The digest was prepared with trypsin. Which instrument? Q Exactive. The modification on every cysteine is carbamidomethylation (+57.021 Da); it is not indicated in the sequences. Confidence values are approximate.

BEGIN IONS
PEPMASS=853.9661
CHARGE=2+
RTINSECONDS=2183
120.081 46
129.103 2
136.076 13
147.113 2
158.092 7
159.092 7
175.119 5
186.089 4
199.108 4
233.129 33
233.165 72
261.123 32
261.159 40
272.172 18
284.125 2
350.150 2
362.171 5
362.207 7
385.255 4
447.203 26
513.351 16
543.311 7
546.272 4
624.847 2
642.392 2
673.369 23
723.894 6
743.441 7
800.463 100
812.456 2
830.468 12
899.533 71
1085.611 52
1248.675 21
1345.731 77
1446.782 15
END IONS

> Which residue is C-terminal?
Arginine (R)

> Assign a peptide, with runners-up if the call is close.
FITPYWVGTEKLPR, 99%

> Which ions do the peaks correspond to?
800.463 = y7, 1345.731 = y11, 233.165 = a2, 899.533 = y8, 1085.611 = y9, 120.081 = Imm-F, 261.159 = b2, 233.129 = int. PY-CO, 261.123 = int. PY, 447.203 = int. PYW, 673.369 = y11++, 1248.675 = y10, 272.172 = y2, 513.351 = y4, 1446.782 = y12, 136.076 = Imm-Y, 159.092 = Imm-W, 158.092 = y1-NH3, 743.441 = y6, 362.207 = b3, 543.311 = y9++, 723.894 = y12++, 362.171 = int. TPY, 175.119 = y1, 546.272 = int. PYWV, 199.108 = int. TP, 385.255 = y3, 624.847 = y10++, 642.392 = y5, 350.150 = int. YW

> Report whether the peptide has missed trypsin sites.
1 (after K11).